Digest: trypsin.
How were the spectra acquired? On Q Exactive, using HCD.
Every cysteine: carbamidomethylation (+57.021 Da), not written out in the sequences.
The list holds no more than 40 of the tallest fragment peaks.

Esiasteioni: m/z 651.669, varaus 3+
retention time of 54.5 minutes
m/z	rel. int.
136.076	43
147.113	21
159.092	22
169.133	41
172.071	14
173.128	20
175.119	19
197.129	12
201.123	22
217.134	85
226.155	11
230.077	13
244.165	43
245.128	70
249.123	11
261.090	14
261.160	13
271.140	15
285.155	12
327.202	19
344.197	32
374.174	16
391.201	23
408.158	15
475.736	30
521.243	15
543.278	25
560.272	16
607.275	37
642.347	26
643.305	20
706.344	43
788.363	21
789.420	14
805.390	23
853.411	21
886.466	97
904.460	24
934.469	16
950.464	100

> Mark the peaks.
y1 147.113; VP-28 internal 169.133; GN internal 172.071; VP internal 197.129; a2 217.134; y2-18 226.155; y2 244.165; b2 245.128; ME internal 261.090; FL internal 261.160; GNV internal 271.140; LGN internal 285.155; y3-64 327.202; VPF internal 344.197; b3 374.174; y3 391.201; MEF internal 408.158; y8(2+) 475.736; b4 521.243; y5-64 543.278; PFVSE internal 560.272; y5 607.275; y6-64 642.347; y6 706.344; b7-17 788.363; b7 805.390; y7 853.411; y8-64 886.466; b8 904.460; y8 950.464

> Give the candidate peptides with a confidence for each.
LMEFLGNVVPFVSEM(+15.99)PK (near certain)